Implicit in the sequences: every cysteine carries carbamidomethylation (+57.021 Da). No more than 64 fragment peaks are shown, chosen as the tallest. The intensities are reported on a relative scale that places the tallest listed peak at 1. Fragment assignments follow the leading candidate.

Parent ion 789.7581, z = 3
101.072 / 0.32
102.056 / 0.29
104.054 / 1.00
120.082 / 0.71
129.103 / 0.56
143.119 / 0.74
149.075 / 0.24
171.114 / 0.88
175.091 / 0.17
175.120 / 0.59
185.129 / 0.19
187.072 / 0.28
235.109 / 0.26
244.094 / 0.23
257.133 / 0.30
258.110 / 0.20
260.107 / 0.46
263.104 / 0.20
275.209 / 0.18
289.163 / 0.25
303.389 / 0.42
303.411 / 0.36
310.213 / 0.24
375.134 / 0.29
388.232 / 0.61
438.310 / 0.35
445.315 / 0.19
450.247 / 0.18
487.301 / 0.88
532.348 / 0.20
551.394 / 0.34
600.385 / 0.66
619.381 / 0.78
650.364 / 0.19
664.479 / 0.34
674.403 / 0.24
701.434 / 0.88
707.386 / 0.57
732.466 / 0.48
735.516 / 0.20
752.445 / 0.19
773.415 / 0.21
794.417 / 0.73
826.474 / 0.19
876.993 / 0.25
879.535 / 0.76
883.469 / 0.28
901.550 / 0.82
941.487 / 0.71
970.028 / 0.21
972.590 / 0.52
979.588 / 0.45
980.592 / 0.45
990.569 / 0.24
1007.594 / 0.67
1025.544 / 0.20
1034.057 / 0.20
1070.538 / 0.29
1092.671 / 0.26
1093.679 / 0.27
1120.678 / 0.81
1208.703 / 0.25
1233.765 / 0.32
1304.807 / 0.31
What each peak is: 275.209 is y2 +KK, 445.315 is y4 +GL, 532.348 is y5 +S, 619.381 is y6 +S, 732.466 is y7 +I, 879.535 is y8 +F, 1007.594 is y9 +Q, 1120.678 is y10 +L, 1233.765 is y11 +L, 1304.807 is y12 +A, 171.114 is b2 +VA, 129.103 is y1-18, 990.569 is y9-17, 143.119 is a2, 101.072 is immonium Q, 104.054 is immonium M, 120.082 is immonium F
Suggested sequence: VAM(ox)QDATAQMALLQFISSGLKK (tentative, 50%); alternatively VAMQDATAQM(ox)ALLQFISSGLKK (tentative, 50%)
Too few site-determining ions to place the modification firmly.
Precursor neutral mass: 2366.252 Da
Probably mixed in: KPLVIIAEDIDGEALSTLVVNR (3+), giving 175.120 is y1, 289.163 is y2, 388.232 is y3, 438.310 is b4, 487.301 is y4, 551.394 is b5, 600.385 is y5, 664.479 is b6, 701.434 is y6, 735.516 is b7, 901.550 is y8, 972.590 is y9, 979.588 is b9, 1092.671 is b10

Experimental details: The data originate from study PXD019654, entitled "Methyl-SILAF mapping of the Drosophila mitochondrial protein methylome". Species: Drosophila melanogaster. Digestion enzyme: trypsin. Fragmentation technique: HCD.